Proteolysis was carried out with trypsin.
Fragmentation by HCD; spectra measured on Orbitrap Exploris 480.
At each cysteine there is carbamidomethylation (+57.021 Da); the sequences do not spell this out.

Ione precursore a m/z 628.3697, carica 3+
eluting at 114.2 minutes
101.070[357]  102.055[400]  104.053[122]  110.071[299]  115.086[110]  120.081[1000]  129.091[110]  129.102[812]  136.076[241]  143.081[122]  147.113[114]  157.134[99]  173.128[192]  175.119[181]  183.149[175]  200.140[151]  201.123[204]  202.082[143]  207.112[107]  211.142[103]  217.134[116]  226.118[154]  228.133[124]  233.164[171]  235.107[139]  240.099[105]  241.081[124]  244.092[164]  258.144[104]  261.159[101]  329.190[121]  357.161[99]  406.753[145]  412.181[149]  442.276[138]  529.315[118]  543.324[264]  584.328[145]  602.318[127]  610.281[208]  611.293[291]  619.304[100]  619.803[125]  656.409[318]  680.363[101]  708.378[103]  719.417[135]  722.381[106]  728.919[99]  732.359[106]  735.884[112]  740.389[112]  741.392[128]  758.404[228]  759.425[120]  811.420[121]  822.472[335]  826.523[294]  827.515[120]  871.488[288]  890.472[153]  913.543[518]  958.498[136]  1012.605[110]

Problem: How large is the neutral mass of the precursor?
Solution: Multiplying (m/z − 1.00728) by 3 gives a neutral mass of 1882.087 Da.

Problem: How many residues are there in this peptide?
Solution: It contains 19 residues.

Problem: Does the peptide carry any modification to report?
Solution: No, none to report.

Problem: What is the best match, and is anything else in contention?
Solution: {"AGKDLVSSLVSGLLTIGPR": "near certain, 99%"}

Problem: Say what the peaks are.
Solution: 101.070 a2, 120.081 b3-H2O 2+, 175.119 y1, 258.144 internal-SGL, 329.190 y3, 442.276 y4, 543.324 y5, 656.409 y6, 740.389 b8-H2O, 758.404 b8, 826.523 y8, 871.488 b9, 913.543 y9, 1012.605 y10

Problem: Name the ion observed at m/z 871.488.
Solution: For m/z 871.488, the assignment is b9: the first 9 residues (AGKDLVSSL), charge 1+.